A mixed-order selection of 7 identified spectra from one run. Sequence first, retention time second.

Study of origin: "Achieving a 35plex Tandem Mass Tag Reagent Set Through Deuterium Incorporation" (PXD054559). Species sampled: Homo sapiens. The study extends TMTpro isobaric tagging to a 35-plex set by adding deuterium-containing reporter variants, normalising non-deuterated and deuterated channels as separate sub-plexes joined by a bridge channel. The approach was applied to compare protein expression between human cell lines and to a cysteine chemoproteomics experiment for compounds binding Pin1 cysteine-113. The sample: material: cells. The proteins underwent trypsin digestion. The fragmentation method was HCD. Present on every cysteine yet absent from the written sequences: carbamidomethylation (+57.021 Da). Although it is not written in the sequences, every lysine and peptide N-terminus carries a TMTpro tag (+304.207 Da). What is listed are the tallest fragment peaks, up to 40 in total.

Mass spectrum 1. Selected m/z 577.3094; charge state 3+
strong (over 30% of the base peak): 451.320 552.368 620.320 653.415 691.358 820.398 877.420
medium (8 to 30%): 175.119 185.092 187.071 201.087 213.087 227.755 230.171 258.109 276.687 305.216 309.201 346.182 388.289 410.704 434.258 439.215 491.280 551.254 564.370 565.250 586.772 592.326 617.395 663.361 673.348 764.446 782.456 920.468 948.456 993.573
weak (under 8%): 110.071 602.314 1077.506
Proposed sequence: EGEAEGAETTK
Certainty: 99%
Close rivals: none
Peak identities:
187.071	GE internal
201.087	EA internal
258.109	GEA internal
276.687	y2(2+)
305.216	cleaved tag
434.258	b1
451.320	y1
491.280	b2
552.368	y2
592.326	a3
602.314	b3-H2O
620.320	b3
653.415	y3
663.361	a4
673.348	b4-H2O
691.358	b4
764.446	y4-H2O
782.456	y4
820.398	b5
877.420	b6
920.468	a7
948.456	b7
1077.506	b8
RT (min): 14.1

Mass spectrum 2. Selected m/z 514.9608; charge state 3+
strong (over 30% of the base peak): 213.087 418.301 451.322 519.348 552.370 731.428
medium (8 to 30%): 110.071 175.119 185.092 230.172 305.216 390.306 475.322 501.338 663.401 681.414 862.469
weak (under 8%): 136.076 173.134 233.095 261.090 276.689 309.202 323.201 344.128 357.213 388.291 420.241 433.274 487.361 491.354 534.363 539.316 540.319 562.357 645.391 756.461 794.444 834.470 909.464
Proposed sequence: LTPDMETK
Certainty: 99%
Close rivals: none
Peak identities:
185.092	PD-CO internal
213.087	PD internal
233.095	ME-CO internal
261.090	ME internal
276.689	y2(2+)
305.216	cleaved tag
344.128	PDM internal
390.306	a1
418.301	b1
451.322	y1
491.354	a2
501.338	b2-H2O
519.348	b2
534.363	y2-H2O
552.370	y2
663.401	y3-H2O
681.414	y3
731.428	b4
794.444	y4-H2O
834.470	a5
862.469	b5
909.464	y5-H2O
RT (min): 39.4

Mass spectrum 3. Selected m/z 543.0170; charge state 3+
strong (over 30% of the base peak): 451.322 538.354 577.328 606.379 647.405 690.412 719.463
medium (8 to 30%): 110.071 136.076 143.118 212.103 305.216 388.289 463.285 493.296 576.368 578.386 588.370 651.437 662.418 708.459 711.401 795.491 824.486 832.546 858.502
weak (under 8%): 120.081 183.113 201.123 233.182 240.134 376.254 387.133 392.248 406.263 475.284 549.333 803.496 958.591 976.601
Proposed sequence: STIIISGISK
Certainty: 99%
Close rivals: none
Peak identities:
183.113	IS-H2O internal
201.123	IS internal
305.216	cleaved tag
392.248	b1
451.322	y1
475.284	b2-H2O
493.296	b2
538.354	y2
578.386	a3
588.370	b3-H2O
606.379	b3
651.437	y3
708.459	y4
719.463	b4
795.491	y5
832.546	b5
958.591	b7-H2O
976.601	b7
RT (min): 60.9

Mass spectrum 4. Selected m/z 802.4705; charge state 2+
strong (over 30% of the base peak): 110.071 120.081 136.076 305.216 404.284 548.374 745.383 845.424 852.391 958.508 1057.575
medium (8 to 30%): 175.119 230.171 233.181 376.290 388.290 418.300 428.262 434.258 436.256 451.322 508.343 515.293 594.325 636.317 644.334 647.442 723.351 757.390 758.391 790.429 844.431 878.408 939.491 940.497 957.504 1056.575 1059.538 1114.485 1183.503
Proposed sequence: MGTYSLVPK
Certainty: 99%
Close rivals: none
Peak identities:
136.076	imm Y
305.216	cleaved tag
436.256	b1
451.322	y1
548.374	y2
594.325	b3
647.442	y3
757.390	b4
939.491	b6-H2O
957.504	b6
1056.575	b7
RT (min): 56.7

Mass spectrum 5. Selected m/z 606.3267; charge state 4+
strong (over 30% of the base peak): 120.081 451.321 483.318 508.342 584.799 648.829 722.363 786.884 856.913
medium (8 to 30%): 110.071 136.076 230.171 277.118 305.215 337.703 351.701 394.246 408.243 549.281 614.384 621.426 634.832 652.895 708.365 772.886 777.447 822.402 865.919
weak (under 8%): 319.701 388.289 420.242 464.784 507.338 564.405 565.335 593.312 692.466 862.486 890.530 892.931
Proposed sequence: DSGRDYVAQFEASALGK
Certainty: 99%
Close rivals: none
Peak identities:
120.081	imm F
136.076	imm Y
277.118	FE internal
305.215	cleaved tag
420.242	b1
451.321	y1
508.342	y2
549.281	b7(2+)
584.799	b8(2+)
621.426	y3
648.829	b9(2+)
692.466	y4
722.363	b10(2+)
786.884	b11(2+)
822.402	b12(2+)
856.913	b13-H2O(2+)
865.919	b13(2+)
892.931	b14-NH3(2+)
RT (min): 66.8

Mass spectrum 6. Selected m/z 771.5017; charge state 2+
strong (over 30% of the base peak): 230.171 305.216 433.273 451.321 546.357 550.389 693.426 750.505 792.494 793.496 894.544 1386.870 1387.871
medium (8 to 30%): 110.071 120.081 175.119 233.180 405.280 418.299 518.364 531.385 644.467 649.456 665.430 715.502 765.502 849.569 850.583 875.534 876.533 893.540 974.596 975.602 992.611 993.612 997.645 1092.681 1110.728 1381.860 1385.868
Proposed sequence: QLFVTVVK
Certainty: 99%
Close rivals: none
Peak identities:
120.081	imm F
305.216	cleaved tag
405.280	a1
433.273	b1
451.321	y1
518.364	a2
546.357	b2
550.389	y2
649.456	y3
665.430	a3
693.426	b3
750.505	y4
792.494	b4
849.569	y5
875.534	b5-H2O
893.540	b5
974.596	b6-H2O
992.611	b6
RT (min): 61.8

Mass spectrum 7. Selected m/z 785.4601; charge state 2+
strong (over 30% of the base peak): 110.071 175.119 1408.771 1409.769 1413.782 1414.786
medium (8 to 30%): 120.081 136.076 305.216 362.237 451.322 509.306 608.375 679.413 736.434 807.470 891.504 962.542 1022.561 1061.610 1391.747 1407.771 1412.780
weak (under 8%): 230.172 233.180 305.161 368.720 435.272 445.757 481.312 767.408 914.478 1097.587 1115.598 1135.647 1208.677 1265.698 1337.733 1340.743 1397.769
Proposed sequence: GFVAGATNILFR
Certainty: 99%
Close rivals: none
Peak identities:
120.081	imm F
175.119	y1
305.161	y2-NH3
305.216	cleaved tag
362.237	b1
435.272	y3
481.312	a2
509.306	b2
608.375	b3
679.413	b4
736.434	b5
807.470	b6
891.504	y8
962.542	y9
1022.561	b8
1061.610	y10
1135.647	b9
1208.677	y11
RT (min): 83.2